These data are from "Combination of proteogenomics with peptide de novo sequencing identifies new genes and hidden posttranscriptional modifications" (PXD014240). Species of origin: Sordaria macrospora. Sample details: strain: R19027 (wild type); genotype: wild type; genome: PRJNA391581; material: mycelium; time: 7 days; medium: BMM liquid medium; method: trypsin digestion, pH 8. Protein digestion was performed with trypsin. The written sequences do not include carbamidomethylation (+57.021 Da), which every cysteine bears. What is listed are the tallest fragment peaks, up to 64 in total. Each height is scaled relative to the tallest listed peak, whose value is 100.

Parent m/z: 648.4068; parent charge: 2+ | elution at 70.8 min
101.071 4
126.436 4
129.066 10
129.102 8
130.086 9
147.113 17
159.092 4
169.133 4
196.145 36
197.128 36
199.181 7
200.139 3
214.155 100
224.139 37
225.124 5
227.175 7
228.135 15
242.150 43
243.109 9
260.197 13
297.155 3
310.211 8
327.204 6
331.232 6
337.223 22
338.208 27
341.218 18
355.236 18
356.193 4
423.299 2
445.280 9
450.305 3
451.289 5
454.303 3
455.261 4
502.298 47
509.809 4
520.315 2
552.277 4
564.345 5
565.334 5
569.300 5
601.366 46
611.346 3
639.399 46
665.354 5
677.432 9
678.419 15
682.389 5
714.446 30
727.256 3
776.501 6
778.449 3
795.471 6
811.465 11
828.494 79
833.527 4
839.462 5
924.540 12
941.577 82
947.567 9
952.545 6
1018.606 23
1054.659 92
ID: QIILNLVGNAIK
ID confidence: high, 99%
PTMs: none | Share of listed intensity explained: 84% | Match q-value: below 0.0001 | Observed mass: 1294.799 Da
Assigned peaks:
214.16 a2+
1054.66 y10+
941.58 y9+
828.49 y8+
502.30 y5+
639.40 p-H2O++
601.37 y6+
242.15 b2+
224.14 b2-H2O+
714.45 y7+
338.21 b3-NH3+
1018.61 b10-H2O+
337.22 b3-H2O+
355.24 b3+
341.22 internal ILN
147.11 y1+
228.14 internal LN
678.42 b6-NH3+
260.20 y2+
811.47 y8-NH3+
445.28 y4+
677.43 b6-H2O+
243.11 internal GNA
130.09 y1-NH3+
947.57 b9-H2O+
129.10 y1-H2O+
199.18 internal II-CO
227.18 internal II
327.20 internal NLV
331.23 y3+
776.50 b7-H2O+
225.12 b2-NH3+
564.35 b5-H2O+
565.33 b5-NH3+
451.29 b4-NH3+
833.53 b8-H2O+
356.19 internal GNAI
101.07 a1+
450.31 b4-H2O+
200.14 internal LN-CO
454.30 internal IILN